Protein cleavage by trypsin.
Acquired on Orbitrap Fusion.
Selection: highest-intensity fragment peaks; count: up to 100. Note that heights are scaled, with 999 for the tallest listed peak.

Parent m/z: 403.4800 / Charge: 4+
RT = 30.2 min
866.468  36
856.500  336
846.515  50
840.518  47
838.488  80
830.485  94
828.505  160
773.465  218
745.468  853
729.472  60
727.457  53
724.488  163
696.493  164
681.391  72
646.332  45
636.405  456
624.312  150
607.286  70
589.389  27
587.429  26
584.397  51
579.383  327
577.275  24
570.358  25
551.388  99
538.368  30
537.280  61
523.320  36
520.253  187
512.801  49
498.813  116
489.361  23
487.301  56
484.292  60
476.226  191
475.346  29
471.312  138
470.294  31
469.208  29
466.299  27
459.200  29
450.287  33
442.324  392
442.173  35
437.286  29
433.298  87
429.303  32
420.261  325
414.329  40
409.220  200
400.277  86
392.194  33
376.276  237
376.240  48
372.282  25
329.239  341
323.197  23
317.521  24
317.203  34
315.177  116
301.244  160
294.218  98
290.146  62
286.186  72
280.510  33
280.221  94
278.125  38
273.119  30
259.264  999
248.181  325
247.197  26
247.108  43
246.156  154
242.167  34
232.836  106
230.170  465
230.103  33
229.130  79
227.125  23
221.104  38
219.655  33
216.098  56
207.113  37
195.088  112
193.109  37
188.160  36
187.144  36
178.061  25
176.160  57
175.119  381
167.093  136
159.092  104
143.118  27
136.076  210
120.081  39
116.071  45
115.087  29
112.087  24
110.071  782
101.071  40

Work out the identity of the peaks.
* 175.119 = y_1 +R
* 246.156 = y_2 +A
* 409.220 = y_3 +Y
* 537.280 = y_4 +Q
* 624.312 = y_5 +S
* 329.239 = b_1 +[+229.1629]-V
* 442.324 = b_2 +L
* 579.383 = b_3 +H
* 636.405 = b_4 +G
* 773.465 = b_5 +H
* 229.130 = y_2-NH3
* 392.194 = y_3-NH3
* 520.253 = y_4-NH3
* 607.286 = y_5-NH3
* 856.500 = b_6-H2O
* 301.244 = a_1
* 414.329 = a_2
* 551.388 = a_3
* 745.468 = a_5
* 101.071 = immonium Q
* 110.071 = immonium H
* 112.087 = immonium R-NH3
* 136.076 = immonium Y
* 230.170 = intact tag

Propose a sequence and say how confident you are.
  [+229.1629]-VLHGHTISQYAR | 99%

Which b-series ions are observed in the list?
b1, b2, b3, b4 and b5.

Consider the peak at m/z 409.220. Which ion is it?
You are looking at y_3 at m/z 409.220, which corresponds to the last 3 residues (YAR), charge 1+.

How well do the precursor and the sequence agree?
Against the calculated m/z of 403.4796, the error is +1.1 ppm.

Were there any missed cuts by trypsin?
There are none.